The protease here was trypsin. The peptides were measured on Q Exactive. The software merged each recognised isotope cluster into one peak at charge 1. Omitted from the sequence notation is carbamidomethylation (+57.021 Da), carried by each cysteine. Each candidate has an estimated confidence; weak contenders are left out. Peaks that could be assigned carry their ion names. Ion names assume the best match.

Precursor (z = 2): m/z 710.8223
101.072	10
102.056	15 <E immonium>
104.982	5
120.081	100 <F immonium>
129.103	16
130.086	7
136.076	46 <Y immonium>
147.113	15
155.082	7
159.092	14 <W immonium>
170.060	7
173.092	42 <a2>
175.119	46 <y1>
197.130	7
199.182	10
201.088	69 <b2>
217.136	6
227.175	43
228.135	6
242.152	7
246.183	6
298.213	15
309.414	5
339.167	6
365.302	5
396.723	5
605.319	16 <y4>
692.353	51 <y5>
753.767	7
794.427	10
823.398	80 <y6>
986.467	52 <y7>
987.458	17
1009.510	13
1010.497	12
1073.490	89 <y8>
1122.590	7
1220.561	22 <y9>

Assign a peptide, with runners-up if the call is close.
AEFSYMSWLMR
Probability correct: 99%

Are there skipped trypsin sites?
No missed sites.

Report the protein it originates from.
Intraflagellar transport protein 56 homolog (PIFTC3, Q57ZL2), residues 428 to 438.

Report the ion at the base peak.
m/z 120.081: F immonium, the immonium ion of phenylalanine.

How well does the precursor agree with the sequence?
We calculate m/z 710.8230, so the error is -1.0 ppm.